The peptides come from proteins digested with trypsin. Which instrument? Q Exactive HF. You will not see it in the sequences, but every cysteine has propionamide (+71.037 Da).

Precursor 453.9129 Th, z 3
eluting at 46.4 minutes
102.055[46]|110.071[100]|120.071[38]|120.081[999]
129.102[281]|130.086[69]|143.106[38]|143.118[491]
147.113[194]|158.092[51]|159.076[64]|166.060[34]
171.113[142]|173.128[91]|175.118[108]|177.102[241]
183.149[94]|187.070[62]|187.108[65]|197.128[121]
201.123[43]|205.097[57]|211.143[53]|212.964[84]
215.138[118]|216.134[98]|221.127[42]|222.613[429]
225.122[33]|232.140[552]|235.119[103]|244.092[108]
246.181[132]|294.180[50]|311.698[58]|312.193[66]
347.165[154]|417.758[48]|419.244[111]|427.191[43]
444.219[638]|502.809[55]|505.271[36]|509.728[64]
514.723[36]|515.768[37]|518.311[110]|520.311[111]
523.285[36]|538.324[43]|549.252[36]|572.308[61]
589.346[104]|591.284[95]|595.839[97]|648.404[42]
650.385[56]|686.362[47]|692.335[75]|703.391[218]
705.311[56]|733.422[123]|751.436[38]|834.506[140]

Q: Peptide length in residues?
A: It has 12 residues.

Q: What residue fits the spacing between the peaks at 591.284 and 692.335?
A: Between the peaks lies a gap of 101.051, matching threonine (T), for which the residue mass is 101.048.

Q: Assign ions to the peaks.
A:
y(1) +R	175.12
y(2) +G	232.14
y(3) +D	347.17
y(4) +P	444.22
y(4)²⁺	222.61
y(5) +F	591.28
y(6) +T	692.34
y(1)-NH3	158.09
y(4)-NH3	427.19
b(2)-H2O	225.12
b(6)-H2O	650.39
b(7)-H2O	751.44
a(1)	102.06
a(2)	215.14
LS-CO internal	173.13
PI-CO internal	183.15
LS internal	201.12
PI internal	211.14
SK internal	216.13
PIT-H2O internal	294.18
PIT internal	312.19
Imm-F	120.08

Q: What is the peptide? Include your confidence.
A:
- ELSKPITFPDGR, 99%
Apparently also in the isolation window: GFNAVMIR, charge 2, m/z 454.25; its peaks: b(2) 205.10, y(3) 419.24, y(4) 518.31, y(5) 589.35, y(6) 703.39